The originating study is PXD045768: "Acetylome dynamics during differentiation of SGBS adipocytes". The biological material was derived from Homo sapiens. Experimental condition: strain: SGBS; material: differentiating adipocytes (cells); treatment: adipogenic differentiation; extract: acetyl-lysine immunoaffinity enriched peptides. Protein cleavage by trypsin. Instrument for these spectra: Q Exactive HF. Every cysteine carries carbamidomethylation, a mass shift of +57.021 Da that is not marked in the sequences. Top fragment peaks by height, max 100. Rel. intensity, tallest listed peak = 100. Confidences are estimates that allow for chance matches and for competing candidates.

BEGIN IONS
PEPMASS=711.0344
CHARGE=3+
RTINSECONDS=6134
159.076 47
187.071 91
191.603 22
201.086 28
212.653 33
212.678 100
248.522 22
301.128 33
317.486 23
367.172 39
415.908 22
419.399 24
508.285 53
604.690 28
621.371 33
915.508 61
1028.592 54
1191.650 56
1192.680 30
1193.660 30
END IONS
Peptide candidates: {"GEAETITTHYLFFLGLYR": 0.90}
Mods: none
Formula: C101H147N23O28
Calculated mass: 2130.0786 Da
Precursor error: +1.3 ppm
Matched intensity: 55%
Cleavages seen: 6 of 17
Observed mass: 2130.081 Da
Order not shown by the fragments: G1-E2, A3-H9, G15-R18
Annotation:
159.076: a2
187.071: b2
201.086: EA internal
301.128: HY internal
508.285: y4
621.371: y5
915.508: y7
1028.592: y8
1191.650: y9